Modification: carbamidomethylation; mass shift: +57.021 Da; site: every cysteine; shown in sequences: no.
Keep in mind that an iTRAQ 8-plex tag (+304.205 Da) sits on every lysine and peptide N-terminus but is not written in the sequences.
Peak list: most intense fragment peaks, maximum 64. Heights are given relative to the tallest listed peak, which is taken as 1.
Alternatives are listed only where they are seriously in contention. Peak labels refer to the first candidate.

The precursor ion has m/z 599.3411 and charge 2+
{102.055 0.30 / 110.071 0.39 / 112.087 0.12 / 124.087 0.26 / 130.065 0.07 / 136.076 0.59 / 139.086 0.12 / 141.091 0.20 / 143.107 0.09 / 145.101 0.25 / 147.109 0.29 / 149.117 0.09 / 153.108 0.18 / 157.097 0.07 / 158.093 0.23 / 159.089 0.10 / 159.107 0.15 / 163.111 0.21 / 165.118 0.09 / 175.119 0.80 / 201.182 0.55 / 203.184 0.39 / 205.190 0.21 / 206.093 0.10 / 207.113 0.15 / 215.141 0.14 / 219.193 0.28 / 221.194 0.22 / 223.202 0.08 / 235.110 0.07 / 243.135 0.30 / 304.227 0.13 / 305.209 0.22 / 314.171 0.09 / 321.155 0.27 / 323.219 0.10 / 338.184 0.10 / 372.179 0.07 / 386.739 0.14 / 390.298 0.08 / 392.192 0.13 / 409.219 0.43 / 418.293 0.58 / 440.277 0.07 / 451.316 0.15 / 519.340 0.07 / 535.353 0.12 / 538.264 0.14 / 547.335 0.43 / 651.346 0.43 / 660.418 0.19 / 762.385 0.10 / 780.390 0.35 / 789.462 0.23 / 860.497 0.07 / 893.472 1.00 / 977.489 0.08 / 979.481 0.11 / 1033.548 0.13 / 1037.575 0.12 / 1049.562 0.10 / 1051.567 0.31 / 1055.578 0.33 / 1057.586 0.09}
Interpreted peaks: {"y1": 175.119, "y2": 338.184, "y3": 409.219, "y4": 538.264, "y5": 651.346, "y6": 780.390, "b1": 418.293, "b2": 547.335, "b3": 660.418, "b4": 789.462, "b5": 860.497, "y1-NH3": 158.093, "y2-NH3": 321.155, "y3-NH3": 392.192, "y6-H2O": 762.385, "a1": 390.298, "a2": 519.340, "int. LEA": 314.171, "int. ELE": 372.179, "imm. E": 102.055, "imm. R-NH3": 112.087, "imm. Y": 136.076}
Peptide matches:
- LELEAYR | secure, 99%
Modified residues: only the fixed ones
Elemental formula: C47[13C]7H88N13[15N]O16
Calculated mass: 1196.6708 Da
Error: -2.6 ppm
Cleavages seen: 6 of 6
Measured neutral mass: 1196.668 Da

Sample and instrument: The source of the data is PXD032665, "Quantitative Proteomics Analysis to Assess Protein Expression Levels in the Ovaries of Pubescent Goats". This one is from Capra hircus. Sample conditions: strain: Anhui white goat; material: ovary; itraq mix: prepubertal and pubertal ovaries. The digestion used trypsin. Mass spectrometer: Q Exactive HF.